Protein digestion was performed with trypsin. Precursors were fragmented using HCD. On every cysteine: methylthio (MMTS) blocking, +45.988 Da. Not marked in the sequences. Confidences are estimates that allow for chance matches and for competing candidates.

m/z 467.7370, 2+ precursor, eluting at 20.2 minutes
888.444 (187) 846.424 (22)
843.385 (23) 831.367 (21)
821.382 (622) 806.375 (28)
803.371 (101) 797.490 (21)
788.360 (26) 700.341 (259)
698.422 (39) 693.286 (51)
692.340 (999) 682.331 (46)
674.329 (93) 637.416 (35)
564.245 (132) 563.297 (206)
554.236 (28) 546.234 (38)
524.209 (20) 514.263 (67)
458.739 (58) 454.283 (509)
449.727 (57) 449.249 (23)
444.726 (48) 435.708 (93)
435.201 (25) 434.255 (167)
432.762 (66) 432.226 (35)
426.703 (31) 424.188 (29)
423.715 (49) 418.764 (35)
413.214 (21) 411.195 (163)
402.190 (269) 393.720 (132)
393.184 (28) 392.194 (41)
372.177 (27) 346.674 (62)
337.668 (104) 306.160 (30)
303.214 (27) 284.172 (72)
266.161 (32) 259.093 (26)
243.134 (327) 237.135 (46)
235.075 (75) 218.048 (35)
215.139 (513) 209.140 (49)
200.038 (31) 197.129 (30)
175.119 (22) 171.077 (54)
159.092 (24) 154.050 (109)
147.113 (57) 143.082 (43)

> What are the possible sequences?
LEEEMRK
Estimated probability: 0.99

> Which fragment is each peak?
{"147.113": "y1+", "215.139": "a2+", "243.134": "b2+", "259.093": "EE internal", "303.214": "y2+", "337.668": "y5-H2O++", "346.674": "y5++", "372.177": "b3+", "402.190": "y6-H2O++", "411.195": "y6++", "434.255": "y3+", "546.234": "EEMR internal", "563.297": "y4+", "674.329": "y5-H2O+", "692.340": "y5+", "788.360": "b6+", "803.371": "y6-H2O+", "821.382": "y6+"}